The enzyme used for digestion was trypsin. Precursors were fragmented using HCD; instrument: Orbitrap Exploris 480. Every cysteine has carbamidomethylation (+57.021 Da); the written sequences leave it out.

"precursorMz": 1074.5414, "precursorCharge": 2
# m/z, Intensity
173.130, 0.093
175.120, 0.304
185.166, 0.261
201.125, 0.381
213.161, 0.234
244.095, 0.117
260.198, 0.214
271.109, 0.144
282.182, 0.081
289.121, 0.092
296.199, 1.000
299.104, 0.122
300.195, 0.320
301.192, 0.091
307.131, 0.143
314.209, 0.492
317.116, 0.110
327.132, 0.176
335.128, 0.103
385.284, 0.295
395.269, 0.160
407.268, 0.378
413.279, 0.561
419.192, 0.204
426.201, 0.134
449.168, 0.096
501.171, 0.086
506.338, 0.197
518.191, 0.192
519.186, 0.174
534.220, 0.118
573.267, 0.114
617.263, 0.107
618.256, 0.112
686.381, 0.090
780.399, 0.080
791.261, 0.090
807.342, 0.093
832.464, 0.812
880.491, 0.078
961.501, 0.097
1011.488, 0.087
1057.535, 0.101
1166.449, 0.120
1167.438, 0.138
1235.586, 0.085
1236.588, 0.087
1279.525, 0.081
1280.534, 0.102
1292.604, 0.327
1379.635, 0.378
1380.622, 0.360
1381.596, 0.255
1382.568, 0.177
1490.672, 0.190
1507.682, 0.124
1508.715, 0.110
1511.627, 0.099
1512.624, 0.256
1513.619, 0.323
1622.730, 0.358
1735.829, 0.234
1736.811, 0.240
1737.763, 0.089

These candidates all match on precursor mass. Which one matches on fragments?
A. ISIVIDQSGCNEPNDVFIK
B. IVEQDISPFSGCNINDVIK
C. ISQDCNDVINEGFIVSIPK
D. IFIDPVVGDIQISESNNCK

A
Matched ions (b and y): 12 for A, 2 for B, 1 for C and 0 for D.

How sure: very strong, 99%
Assignments: 173.130 = a2, 185.166 = internal-IV-CO, 201.125 = b2, 213.161 = internal-IV, 244.095 = internal-DQ, 260.198 = y2, 282.182 = internal-SIV-H2O, 296.199 = b3-H2O, 300.195 = internal-SIV, 314.209 = b3, 327.132 = internal-PND, 385.284 = a4, 395.269 = b4-H2O, 407.268 = y3, 413.279 = b4, 426.201 = internal-PNDV, 506.338 = y4, 573.267 = internal-PNDVF, 832.464 = y7, 961.501 = y8, 1057.535 = y9-H2O, 1235.586 = y10, 1236.588 = y10 M+1, 1292.604 = y11, 1379.635 = y12, 1490.672 = y13-NH3, 1622.730 = y14